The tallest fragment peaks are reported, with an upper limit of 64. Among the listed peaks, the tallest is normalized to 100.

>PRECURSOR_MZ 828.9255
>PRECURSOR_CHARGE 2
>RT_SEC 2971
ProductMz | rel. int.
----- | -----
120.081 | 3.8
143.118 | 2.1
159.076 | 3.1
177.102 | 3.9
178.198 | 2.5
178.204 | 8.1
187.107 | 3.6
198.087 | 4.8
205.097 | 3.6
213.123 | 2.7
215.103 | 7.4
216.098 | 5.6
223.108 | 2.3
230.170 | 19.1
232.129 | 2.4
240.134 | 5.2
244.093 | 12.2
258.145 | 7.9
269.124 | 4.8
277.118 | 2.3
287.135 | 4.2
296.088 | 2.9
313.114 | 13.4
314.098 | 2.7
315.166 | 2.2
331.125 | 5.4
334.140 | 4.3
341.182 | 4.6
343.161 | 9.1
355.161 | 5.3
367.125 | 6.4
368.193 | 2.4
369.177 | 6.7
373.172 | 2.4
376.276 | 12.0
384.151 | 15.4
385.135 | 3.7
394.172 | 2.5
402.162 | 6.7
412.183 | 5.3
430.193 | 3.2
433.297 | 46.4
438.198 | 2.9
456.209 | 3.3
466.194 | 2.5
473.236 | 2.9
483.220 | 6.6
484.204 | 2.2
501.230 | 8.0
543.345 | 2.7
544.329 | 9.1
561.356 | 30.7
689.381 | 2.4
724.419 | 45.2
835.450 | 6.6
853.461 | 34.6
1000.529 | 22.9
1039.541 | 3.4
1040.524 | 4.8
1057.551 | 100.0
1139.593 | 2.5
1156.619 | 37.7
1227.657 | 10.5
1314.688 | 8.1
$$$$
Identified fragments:
120.081 imm F
159.076 int(SA)
177.102 int(GF-CO)
187.107 a2
198.087 int(QS-H2O)
205.097 int(GF)
215.103 b2
216.098 int(QS)
230.170 whole tag
240.134 int(SAV-H2O)
244.093 int(DQ)
258.145 int(SAV)
269.124 int(QSA-H2O)
277.118 int(FE)
287.135 int(QSA)
313.114 int(DQS-H2O)
315.166 a3
331.125 int(DQS)
334.140 int(GFE)
343.161 b3
376.276 y1
402.162 int(DQSA)
412.183 b4-H2O
430.193 b4
433.297 y2
473.236 a5
483.220 b5-H2O
484.204 b5-NH3
501.230 b5
543.345 y3-H2O
544.329 y3-NH3
561.356 y3
724.419 y4
835.450 y5-H2O
853.461 y5
1000.529 y6
1039.541 y7-H2O
1040.524 y7-NH3
1057.551 y7
1139.593 y8-NH3
1156.619 y8
1227.657 y9
1314.688 y10
Match: VDQSAVGFEYQGK[TMT6plex] (99%)
Calculated monoisotopic mass: 1655.8358 Da
Matched intensity: 86%
Bond coverage: 11 of 12
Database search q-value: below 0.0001
From protein: Src substrate cortactin (Cttn, Q60598)
Protein positions: 132-144
Organism: Mus musculus
Residues the ladder does not order: V1-D2

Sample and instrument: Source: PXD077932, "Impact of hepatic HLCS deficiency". Species sampled: Mus musculus. The sample: run type: fraction series; material: liver; genotype: Hlcs floxed; time: 24 h fasted; tmt mix: eGFP-injected control and iCre-injected Hlcs liver knockout; fraction: 22. Proteins were cut into peptides with trypsin. Peptides were fragmented with HCD and the spectra were recorded on Orbitrap Fusion Lumos.